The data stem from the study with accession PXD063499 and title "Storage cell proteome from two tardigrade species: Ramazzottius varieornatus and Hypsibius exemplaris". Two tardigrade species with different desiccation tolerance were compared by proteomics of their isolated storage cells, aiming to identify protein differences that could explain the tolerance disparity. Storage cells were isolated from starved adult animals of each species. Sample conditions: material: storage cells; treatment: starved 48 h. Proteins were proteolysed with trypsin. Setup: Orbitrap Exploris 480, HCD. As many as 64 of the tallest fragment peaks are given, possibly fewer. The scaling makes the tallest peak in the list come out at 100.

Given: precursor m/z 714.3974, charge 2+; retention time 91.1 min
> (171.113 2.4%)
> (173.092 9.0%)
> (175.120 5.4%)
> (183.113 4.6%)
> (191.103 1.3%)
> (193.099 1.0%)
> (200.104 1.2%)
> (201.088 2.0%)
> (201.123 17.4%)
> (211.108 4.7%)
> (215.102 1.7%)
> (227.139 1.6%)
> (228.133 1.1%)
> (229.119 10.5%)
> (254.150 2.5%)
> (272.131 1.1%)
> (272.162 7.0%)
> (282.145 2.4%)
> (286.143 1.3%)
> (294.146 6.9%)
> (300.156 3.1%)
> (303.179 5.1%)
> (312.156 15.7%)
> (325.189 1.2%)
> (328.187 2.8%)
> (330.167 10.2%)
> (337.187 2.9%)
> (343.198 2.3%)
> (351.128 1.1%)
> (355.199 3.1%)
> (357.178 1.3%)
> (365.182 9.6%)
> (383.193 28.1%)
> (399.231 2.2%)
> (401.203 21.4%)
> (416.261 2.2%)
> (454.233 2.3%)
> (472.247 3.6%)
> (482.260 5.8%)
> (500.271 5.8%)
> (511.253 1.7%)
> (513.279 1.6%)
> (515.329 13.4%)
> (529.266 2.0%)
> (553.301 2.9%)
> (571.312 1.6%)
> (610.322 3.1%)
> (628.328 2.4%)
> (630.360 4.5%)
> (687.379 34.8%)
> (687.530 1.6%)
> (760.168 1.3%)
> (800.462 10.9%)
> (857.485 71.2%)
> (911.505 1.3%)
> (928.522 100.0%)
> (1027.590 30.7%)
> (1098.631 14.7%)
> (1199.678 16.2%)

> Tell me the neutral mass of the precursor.
It comes to 1426.780 Da, via (m/z − 1.00728) × 2.

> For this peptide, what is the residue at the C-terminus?
The residue is arginine (R).

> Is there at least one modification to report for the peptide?
Negative.

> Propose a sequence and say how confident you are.
EVTAVAGIGDVLGAR
Confidence: 99%

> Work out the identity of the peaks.
y1+ +R 175.120, y3+ +GA 303.179, y4+ +L 416.261, y5+ +V 515.329, y6+ +D 630.360, y7+ +G 687.379, y8+ +I 800.462, y9+ +G 857.485, y10+ +A 928.522, y11+ +V 1027.590, y12+ +A 1098.631, y13+ +T 1199.678, b2+ +EV 229.119, b3+ +T 330.167, b4+ +A 401.203, b5+ +V 500.271, b6+ +A 571.312, b7+ +G 628.328, y4-NH3+ 399.231, b2-H2O+ 211.108, b3-H2O+ 312.156, b4-H2O+ 383.193, b5-H2O+ 482.260, b6-H2O+ 553.301, b7-H2O+ 610.322, a2+ 201.123, internal AV 171.113, internal TA 173.092, internal DV 215.102, internal VAG 228.133, internal VTA-H2O 254.150, internal VTA 272.162, internal DVL 328.187, internal TAVA 343.198